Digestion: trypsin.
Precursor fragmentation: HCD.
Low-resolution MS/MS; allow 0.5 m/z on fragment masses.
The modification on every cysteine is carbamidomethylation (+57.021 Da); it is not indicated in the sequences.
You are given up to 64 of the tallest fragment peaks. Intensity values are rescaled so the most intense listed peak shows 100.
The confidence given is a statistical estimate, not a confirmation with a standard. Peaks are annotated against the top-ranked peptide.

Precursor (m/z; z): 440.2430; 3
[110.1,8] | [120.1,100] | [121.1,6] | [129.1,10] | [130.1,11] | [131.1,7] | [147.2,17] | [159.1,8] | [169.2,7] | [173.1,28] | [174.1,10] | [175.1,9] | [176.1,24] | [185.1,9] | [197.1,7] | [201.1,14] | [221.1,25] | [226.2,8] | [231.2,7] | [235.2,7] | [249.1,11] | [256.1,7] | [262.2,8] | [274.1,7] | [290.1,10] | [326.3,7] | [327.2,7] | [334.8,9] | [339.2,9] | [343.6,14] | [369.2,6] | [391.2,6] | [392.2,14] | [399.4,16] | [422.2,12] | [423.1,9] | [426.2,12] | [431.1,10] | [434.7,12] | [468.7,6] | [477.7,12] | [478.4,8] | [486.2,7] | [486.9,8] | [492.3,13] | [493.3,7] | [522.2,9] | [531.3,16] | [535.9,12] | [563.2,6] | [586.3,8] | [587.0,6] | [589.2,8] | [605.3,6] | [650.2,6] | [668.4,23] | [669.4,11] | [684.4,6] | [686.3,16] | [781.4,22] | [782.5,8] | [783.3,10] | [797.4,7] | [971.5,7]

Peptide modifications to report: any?
Yes, it carries oxidation to kynurenine on W4.

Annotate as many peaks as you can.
{"147.2": "y1+ +K", "262.2": "y2+ +D", "531.3": "y5+ +GVL", "668.4": "y6+ +H", "334.8": "y6++", "781.4": "y7+ +L", "971.5": "y8+ +W(+3.99)", "486.2": "y8++", "535.9": "y9++ +V", "586.3": "y10++ +T", "249.1": "b2+ +FT", "129.1": "y1-H2O+", "130.1": "y1-NH3+", "231.2": "b2-H2O+", "221.1": "a2+", "110.1": "imm(H)", "120.1": "imm(F)", "669.4": "y6+ 13C", "782.5": "y7+ 13C"}

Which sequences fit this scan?
FTVW(+3.99)LHGVLDK [0.90]

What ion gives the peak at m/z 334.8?
Peak at m/z 334.8, assigned y6++: the last 6 residues (HGVLDK), charge 2+.

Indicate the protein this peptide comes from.
Zinc finger CCCH domain-containing protein 14 (Zc3h14, Q8BJ05), residues 62 to 72.